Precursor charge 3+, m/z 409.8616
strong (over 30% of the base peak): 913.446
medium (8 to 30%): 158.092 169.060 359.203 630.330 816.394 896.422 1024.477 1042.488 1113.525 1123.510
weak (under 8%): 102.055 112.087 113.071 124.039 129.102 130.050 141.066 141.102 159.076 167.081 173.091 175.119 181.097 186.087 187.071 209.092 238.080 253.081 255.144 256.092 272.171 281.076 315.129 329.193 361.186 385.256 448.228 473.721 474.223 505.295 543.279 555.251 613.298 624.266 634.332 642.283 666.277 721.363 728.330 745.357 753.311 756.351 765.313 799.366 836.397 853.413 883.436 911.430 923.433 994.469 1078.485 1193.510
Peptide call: NAEPADRDSPR, probability 99%
Chemical formula: C48H78N18O20; Theoretical neutral mass: 1226.5640 Da; Precursor error: -0.8 ppm; Share of listed intensity explained: 74%; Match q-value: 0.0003; Stretches of unproven order: R7-D8
Peak labels: y1 +R 175.119, y2 +P 272.171, y3 +S 359.203, y5 +RD 630.330, y6 +D 745.357, y7 +A 816.394, y8 +P 913.446, y9 +E 1042.488, y10 +A 1113.525, b2 +NA 186.087, b3 +E 315.129, y2-NH3 255.144, y5-NH3 613.298, y6-NH3 728.330, y7-NH3 799.366, y8-NH3 896.422, y9-H2O 1024.477, b2-NH3 169.060, a2 158.092, int. AD-CO 159.076, int. AD 187.071, int. PADRD 555.251, int. PADRDS 642.283, immonium E 102.055, immonium R-NH3 112.087

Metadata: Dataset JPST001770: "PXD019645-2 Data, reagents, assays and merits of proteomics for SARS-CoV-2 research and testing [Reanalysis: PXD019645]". The protease here was trypsin. Source instrument: Orbitrap Fusion Lumos.